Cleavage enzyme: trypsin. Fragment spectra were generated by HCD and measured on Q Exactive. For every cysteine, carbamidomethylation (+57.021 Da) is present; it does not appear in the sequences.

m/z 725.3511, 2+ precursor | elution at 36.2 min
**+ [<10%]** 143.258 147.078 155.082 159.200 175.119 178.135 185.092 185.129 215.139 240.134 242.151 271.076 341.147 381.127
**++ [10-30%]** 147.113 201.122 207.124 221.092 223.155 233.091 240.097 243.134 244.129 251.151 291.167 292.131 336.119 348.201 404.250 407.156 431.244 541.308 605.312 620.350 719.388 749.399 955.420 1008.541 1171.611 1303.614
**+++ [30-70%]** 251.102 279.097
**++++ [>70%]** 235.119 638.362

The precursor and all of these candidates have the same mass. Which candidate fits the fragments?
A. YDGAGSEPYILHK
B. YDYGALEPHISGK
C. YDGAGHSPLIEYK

B

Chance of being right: 99%
Interpreted peaks: y1+ = 147.11, internal AL = 185.13, internal IS = 201.12, internal PH-CO = 207.12, internal LE-CO = 215.14, internal YG = 221.09, internal HI-CO = 223.16, internal PH = 235.12, internal GAL = 242.15, internal LE = 243.13, a2+ = 251.10, internal HI = 251.15, b2+ = 279.10, y3+ = 291.17, internal YGA = 292.13, internal DYG = 336.12, internal PHI = 348.20, y4+ = 404.25, internal DYGA = 407.16, y5+ = 541.31, y6-H2O+ = 620.35, y6+ = 638.36, y7-H2O+ = 749.40, y10+ = 1008.54, y11+ = 1171.61